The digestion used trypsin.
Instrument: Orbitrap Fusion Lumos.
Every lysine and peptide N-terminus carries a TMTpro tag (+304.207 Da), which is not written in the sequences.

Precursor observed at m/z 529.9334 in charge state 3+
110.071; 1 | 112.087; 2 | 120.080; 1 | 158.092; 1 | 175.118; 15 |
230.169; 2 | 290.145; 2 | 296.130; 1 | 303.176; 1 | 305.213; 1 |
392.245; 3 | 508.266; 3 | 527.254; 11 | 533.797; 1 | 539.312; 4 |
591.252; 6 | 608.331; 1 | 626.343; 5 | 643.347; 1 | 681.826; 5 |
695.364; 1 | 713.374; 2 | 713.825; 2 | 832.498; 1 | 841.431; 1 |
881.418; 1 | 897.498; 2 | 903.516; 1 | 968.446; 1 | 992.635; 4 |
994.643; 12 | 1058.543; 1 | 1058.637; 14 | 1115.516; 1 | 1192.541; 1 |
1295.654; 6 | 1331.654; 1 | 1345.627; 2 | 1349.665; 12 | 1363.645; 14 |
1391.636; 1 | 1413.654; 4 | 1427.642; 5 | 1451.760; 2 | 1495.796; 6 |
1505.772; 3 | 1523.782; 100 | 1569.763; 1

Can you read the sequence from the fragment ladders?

The precursor m/z of 529.9334 at charge 3+ translates to a neutral mass of 1586.778 Da.

Series: y; read from: C-terminus; start: water plus a proton (19.018):
y1 175.118: +156.100 = R
y2 290.145: +115.027 = D
y 591.252: +301.107 = possibly D + W (order not shown)
Between the last y ion and the whole peptide (MH+): 996.53 = a gap that this step does not resolve

b series, reading in from the N-terminus, initial value a proton (1.007):
b1 392.245: +391.238 = S with the terminal +304.21
b2 539.312: +147.067 = F
b3 626.343: +87.031 = S
b4 713.374: +87.031 = S
b5 841.431: +128.057 = Q
b 1413.654: +572.223 = a gap that this step does not resolve
From the end of the b ladder to the whole peptide (MH+, less water): 156.12 = R

The complement of y 591.252 lies 156.11 from b 841.431: R

What the steps support is SFSSQR<gap 301.107>DR; they leave the rest open.

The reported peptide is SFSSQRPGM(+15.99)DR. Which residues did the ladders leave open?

301.107 Da is PGM(+15.99), whose residues add up to 301.110.
The peptide's calculated mass is 1586.780 Da.

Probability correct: 0.99
Peaks accounted for:
ion	m/z
R-NH3 immonium	112.087
F immonium	120.080
y1-NH3	158.092
y1	175.118
y2	290.145
y5^2+	296.130
intact tag	305.213
b1	392.245
y5-CH4SO	527.254
b2	539.312
y5	591.252
b3-H2O	608.331
b3	626.343
b4-H2O	695.364
b4	713.374
b5	841.431
b10-CH4SO	1349.665
b10	1413.654